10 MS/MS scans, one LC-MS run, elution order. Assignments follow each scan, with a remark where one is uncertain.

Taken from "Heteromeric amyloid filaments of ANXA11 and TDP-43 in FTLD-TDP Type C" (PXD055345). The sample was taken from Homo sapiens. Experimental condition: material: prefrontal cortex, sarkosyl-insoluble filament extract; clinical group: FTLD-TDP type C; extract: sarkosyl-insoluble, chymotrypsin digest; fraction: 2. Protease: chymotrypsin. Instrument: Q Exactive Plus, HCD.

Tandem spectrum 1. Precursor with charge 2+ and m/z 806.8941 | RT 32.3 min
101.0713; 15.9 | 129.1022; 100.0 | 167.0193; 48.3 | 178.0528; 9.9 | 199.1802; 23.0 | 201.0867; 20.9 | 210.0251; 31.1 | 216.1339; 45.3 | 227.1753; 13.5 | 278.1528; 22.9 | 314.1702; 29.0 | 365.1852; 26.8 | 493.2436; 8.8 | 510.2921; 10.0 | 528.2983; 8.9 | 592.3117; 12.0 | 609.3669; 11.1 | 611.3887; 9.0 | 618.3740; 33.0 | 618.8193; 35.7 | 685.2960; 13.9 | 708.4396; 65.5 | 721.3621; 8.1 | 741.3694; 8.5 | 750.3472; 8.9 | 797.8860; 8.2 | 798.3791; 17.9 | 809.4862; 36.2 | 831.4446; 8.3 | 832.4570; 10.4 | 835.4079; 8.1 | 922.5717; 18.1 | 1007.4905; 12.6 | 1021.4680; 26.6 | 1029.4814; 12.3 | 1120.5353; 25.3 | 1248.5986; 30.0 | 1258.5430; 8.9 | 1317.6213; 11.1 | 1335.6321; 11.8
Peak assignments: y2 +KM at 278.15; y3 +S at 365.19; y4 +Q at 493.24; y5 +V at 592.31; y9 at 1029.48; y11 +ND at 1258.54; y13²⁺ +LQ at 750.35; b2 +LL at 227.18; b6 at 721.36; b7 +N at 835.41; b9 +AD at 1021.47; b10 +V at 1120.54; b11 +Q at 1248.60; b12 +S at 1335.63; y12-NH3²⁺ at 685.30; b12-H2O at 1317.62; a2 at 199.18; prec-H2O²⁺ at 797.89; prec-NH3²⁺ at 798.38; Q immonium at 101.07
Peptide: LLQNDHNADVQSKM, almost certain, 99%
Calculated mass: 1611.7675 Da; Precursor mass error: +3.8 ppm; Protein match: Ankyrin-2 (ANK2, Q01484); Residues: 211-224; Stretches of unproven order: N4-D5, A8-D9, K13-M14

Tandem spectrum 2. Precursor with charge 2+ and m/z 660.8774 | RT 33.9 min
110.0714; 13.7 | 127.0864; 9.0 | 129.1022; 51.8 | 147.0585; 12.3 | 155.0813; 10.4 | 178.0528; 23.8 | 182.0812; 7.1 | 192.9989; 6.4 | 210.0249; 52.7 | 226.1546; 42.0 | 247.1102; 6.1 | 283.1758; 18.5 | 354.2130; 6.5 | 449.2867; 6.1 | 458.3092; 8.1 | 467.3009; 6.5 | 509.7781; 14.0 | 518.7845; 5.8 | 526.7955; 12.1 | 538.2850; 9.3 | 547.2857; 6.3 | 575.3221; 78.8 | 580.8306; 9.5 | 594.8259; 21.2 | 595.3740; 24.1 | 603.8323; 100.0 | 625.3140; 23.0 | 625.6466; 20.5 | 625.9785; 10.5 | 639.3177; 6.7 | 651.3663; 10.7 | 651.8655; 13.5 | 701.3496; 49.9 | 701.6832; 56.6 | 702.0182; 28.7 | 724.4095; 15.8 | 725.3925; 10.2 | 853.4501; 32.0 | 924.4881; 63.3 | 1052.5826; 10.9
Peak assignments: y4 at 458.31; y5 +H at 595.37; y6 +E at 724.41; y7 +E at 853.45; y8 +A at 924.49; y9 +K at 1052.58; y9²⁺ at 526.80; y10²⁺ +P at 575.32; y11²⁺ +G at 603.83; b5 at 467.30; b9²⁺ at 509.78; b10²⁺ +G at 538.29; b11²⁺ +L at 594.83; b5-H2O at 449.29; prec-H2O²⁺ at 651.37; prec-NH3²⁺ at 651.87; GP-CO internal at 127.09; GP internal at 155.08; PK internal at 226.15; GPK internal at 283.18; GPKA internal at 354.21; H immonium at 110.07
Peptide: IGPKAEEHRGLL picked at isotope +1, almost certain, 99%
Calculated mass: 1318.7357 Da; Stretches of unproven order: none

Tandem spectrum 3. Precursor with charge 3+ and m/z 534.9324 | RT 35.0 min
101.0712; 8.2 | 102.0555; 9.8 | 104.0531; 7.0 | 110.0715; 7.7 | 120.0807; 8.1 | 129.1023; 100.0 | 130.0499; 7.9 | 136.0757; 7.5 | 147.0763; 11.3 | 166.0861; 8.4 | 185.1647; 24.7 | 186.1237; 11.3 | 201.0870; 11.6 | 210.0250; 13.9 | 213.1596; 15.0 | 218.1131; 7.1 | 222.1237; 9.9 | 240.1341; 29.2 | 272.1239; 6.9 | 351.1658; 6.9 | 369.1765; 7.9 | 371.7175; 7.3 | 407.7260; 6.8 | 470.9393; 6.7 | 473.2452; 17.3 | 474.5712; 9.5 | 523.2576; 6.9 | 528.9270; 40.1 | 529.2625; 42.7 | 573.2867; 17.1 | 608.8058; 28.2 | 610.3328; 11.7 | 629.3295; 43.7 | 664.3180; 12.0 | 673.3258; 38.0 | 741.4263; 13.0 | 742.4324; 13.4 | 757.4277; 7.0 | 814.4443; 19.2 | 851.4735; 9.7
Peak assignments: y5 at 629.33; y6 +K at 757.43; y7 +G at 814.44; y7²⁺ at 407.73; y8²⁺ +M at 473.25; y10²⁺ +AE at 573.29; y11²⁺ +A at 608.81; y12²⁺ +E at 673.33; b5 at 529.26; y12-H2O²⁺ at 664.32; b2-H2O at 240.13; b3-H2O at 369.18; a1 at 102.06; prec-H2O³⁺ at 528.93; GK internal at 186.12; EA internal at 201.09; EAA internal at 272.12; M immonium at 104.05; F immonium at 120.08; Y immonium at 136.08
Peptide: EKEAAEMGKGSFK[Dimethyl]Y, more likely than not, 80%

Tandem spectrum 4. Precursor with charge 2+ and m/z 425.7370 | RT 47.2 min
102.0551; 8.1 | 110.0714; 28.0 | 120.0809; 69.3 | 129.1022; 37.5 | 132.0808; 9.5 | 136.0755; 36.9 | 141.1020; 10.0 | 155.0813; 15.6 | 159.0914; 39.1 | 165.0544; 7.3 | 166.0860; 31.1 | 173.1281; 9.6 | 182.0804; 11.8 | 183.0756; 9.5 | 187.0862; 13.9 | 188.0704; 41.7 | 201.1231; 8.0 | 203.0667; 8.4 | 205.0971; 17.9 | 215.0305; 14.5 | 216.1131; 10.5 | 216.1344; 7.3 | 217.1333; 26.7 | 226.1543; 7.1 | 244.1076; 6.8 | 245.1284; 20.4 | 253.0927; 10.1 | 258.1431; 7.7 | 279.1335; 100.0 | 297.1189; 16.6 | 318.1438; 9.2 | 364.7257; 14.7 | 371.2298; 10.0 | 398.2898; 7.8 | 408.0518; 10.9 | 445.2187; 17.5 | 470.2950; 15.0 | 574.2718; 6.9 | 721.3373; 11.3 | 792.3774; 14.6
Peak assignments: y1 +F at 166.09; b2 +KE at 258.14; b3 +I at 371.23; b4 +V at 470.30; E immonium at 102.06; F immonium at 120.08
Peptide: KEIVTNF, about even, 50%; KEINISF, less likely, 5%
The evidence is split between these peptides.

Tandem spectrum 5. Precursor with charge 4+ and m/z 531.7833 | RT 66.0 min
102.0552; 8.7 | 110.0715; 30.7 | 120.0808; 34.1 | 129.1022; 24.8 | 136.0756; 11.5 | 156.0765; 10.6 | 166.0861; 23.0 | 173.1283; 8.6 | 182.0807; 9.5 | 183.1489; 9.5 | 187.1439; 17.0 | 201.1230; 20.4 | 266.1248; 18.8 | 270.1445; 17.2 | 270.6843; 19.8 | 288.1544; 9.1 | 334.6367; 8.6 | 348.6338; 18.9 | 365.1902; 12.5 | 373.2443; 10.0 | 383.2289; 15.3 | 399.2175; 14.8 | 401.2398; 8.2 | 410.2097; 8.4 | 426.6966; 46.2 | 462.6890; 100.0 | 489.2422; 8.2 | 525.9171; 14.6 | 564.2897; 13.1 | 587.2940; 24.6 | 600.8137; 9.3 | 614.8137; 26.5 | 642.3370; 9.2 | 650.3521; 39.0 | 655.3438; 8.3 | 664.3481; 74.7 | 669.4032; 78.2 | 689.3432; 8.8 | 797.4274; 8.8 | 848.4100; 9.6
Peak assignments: y1 +F at 166.09; y6 at 587.29; y8 +PL at 797.43; y8²⁺ at 399.22; b10²⁺ at 564.29; b11²⁺ +T at 614.81; b11³⁺ at 410.21; b12²⁺ +V at 664.35; b12-H2O²⁺ at 655.34; AGH internal at 266.12; AGHV internal at 365.19; E immonium at 102.06; H immonium at 110.07; F immonium at 120.08
Peptide: IARQVGEGC[Carbamidomethyl]RTVPLAGHVGF, highly likely, 90%
Calculated mass: 2123.1058 Da; Precursor mass error: -0.8 ppm; Protein match: Septin-6 (SEPTIN6, Q14141); Residues: 6-25; Stretches of unproven order: I1-R10, P13-L14, A15-G19

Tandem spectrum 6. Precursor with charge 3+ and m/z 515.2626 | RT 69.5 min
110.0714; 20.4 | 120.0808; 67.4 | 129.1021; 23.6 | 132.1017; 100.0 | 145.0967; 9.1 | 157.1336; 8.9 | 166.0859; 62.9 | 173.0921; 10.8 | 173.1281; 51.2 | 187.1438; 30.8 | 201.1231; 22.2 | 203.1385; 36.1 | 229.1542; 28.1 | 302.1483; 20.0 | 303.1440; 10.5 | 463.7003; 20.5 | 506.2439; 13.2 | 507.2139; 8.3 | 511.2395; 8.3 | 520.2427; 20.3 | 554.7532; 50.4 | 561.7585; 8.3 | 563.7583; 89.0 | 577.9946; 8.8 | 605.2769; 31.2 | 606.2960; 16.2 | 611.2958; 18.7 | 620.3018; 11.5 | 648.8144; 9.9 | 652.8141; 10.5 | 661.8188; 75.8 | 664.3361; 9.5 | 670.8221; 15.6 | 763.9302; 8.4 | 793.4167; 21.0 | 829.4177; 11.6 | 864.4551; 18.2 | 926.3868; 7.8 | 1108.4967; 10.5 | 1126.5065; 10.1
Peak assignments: y1 +L at 132.10; y2 +A at 203.14; b2 +IS at 201.12; b8 at 926.39; b8²⁺ at 463.70; b9²⁺ +I at 520.24; b10 +S at 1126.51; b10²⁺ at 563.76; b11²⁺ +I at 620.30; b12²⁺ +T at 670.82; b9-H2O²⁺ at 511.24; b10-H2O at 1108.50; b10-H2O²⁺ at 554.75; b11-H2O²⁺ at 611.30; b12-H2O²⁺ at 661.82; a2 at 173.13; TA-CO internal at 145.10; TA internal at 173.09; H immonium at 110.07
Peptide: ISDDHDRSISITAL picked at isotope +1, almost certain, 99%
Calculated mass: 1541.7686 Da; Protein match: E3 ubiquitin-protein ligase UBR1 (UBR1, Q8IWV7); Residues: 404-417; Stretches of unproven order: I1-S2, D3-S8

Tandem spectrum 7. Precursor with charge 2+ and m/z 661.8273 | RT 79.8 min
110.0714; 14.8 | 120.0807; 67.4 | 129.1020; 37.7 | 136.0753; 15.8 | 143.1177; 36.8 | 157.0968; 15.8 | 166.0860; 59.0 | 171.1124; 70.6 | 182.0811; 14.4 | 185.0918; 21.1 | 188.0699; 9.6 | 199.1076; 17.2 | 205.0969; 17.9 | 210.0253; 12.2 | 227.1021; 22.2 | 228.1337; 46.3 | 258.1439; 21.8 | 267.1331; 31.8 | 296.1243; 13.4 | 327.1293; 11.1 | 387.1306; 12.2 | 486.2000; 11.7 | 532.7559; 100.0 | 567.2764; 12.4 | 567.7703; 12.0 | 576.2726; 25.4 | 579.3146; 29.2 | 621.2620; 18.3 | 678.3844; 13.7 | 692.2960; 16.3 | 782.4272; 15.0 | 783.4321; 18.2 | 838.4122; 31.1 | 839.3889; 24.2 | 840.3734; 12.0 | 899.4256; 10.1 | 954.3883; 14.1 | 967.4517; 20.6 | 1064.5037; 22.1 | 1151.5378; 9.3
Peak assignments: y1 +F at 166.09; y5 at 579.31; y6 +V at 678.38; y7 +C[Carbamidomethyl] at 838.41; y8 +E at 967.45; y9 +P at 1064.50; y9²⁺ at 532.76; y10 +S at 1151.54; y10²⁺ at 576.27; b2 +VA at 171.11; b3 +S at 258.14; a2 at 143.12; SP-CO internal at 157.10; SP internal at 185.09; PE-CO internal at 199.11; PE internal at 227.10; PEC[Carbamidomethyl] internal at 387.13; PEC[Carbamidomethyl]V internal at 486.20; F immonium at 120.08
Peptide: VASPEC[Carbamidomethyl]VKLGDF picked at isotope +1, almost certain, 99%
Calculated mass: 1320.6384 Da; Protein match: Protein-tyrosine kinase 2-beta (PTK2B, Q14289); Residues: 557-568; Stretches of unproven order: V1-A2, K8-D11

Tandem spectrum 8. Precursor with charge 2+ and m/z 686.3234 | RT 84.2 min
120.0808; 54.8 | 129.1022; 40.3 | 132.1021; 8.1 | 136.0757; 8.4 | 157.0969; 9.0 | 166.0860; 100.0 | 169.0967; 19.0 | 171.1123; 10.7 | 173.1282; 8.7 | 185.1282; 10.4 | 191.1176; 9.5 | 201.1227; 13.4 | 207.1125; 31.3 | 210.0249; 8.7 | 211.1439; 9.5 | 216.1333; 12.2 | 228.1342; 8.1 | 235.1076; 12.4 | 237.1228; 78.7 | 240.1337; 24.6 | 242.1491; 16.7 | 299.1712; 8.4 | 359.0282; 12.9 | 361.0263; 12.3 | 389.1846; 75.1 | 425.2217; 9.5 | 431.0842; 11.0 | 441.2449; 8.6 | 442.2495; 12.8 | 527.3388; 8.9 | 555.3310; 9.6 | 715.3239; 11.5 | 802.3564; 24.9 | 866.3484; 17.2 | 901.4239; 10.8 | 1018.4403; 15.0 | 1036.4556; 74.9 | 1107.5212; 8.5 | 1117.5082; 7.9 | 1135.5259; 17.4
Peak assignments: y1 +F at 166.09; y2 +A at 237.12; b2 +SF at 235.11; b8 at 866.35; b10 +LG at 1036.46; b11 +V at 1135.53; b10-H2O at 1018.44; b11-H2O at 1117.51; a2 at 207.11; GV-CO internal at 129.10; GV internal at 157.10; LG internal at 171.11; SK internal at 216.13; GVA internal at 228.13; F immonium at 120.08
Peptide: SFSKN[Deamidated]GEDLGVAF, more likely than not, 80%

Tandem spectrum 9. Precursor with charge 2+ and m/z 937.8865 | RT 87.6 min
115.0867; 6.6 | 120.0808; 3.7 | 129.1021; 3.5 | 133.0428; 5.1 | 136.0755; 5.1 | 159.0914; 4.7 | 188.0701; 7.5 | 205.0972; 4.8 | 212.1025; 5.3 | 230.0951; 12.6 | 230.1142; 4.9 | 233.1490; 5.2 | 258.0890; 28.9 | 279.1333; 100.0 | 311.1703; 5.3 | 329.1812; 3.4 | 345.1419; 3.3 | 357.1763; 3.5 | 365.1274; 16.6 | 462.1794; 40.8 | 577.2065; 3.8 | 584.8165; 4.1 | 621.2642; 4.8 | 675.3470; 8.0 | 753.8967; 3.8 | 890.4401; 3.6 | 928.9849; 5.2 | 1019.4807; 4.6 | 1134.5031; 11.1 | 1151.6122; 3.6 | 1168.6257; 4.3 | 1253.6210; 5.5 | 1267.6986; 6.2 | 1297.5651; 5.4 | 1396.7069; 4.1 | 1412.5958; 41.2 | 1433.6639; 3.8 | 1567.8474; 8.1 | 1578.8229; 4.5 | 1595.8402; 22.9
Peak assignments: y1 +W at 205.10; y2 +C[Carbamidomethyl] at 365.13; y3 +P at 462.18; y4 +D at 577.21; b5 at 675.35; b7 +SQ at 890.44; b8 +E at 1019.48; b9 +D at 1134.50; b10 +Y at 1297.57; b11 +D at 1412.60; ESQ internal at 345.14; F immonium at 120.08; C(cam) immonium at 133.04; Y immonium at 136.08; W immonium at 159.09
Peptide: REFLESQEDYDPC[Carbamidomethyl]W picked at isotope +1, almost certain, 99%
Calculated mass: 1872.7625 Da; Protein match: ADP-ribosylation factor GTPase-activating protein 1 (ARFGAP1, Q8N6T3); Residues: 84-97; Stretches of unproven order: R1-E5, S6-Q7

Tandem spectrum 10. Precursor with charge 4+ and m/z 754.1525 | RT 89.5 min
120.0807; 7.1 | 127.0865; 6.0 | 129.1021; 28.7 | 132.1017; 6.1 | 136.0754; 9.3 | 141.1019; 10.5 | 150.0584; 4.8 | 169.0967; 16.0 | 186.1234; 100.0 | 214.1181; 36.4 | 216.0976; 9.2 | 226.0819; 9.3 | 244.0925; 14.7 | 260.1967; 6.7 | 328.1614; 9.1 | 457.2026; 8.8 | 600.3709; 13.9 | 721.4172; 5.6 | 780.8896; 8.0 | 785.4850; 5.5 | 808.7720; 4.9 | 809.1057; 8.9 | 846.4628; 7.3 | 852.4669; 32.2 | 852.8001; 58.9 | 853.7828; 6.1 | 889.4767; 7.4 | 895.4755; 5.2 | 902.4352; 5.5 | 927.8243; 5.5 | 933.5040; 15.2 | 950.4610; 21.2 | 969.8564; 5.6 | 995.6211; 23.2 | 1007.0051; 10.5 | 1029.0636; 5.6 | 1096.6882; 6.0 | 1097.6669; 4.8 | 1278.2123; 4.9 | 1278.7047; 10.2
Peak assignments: y1 +L at 132.10; y2 +K at 260.20; y6 at 600.37; y8 +GK at 785.49; y10 +PI at 995.62; y11 +T at 1096.69; y14²⁺ +GC[Carbamidomethyl]K at 721.42; y19²⁺ at 1029.06; y24²⁺ at 1278.21; y24³⁺ at 852.47; y25³⁺ +E at 895.48; y26³⁺ +N at 933.50; b2 +NV at 214.12; b3 +N at 328.16; b4 +E at 457.20; a2 at 186.12; PA-CO internal at 141.10; PA internal at 169.10; NE-CO internal at 216.10; NE-H2O internal at 226.08; NE internal at 244.09; y24³⁺+i at 852.80; y24²⁺+i at 1278.70
Peptide: NVNEPATTKLEEMLGC[Carbamidomethyl]KTPIGKPATAKL picked at isotope +2, highly likely, 90%
Calculated mass: 3010.5831 Da; Protein match: Dihydroxyacetone phosphate acyltransferase (GNPAT, O15228); Residues: 653-680; Stretches of unproven order: N1-V2, P5-K9, L10-L14, G15-K17, P19-I20, G21-K22, P23-A26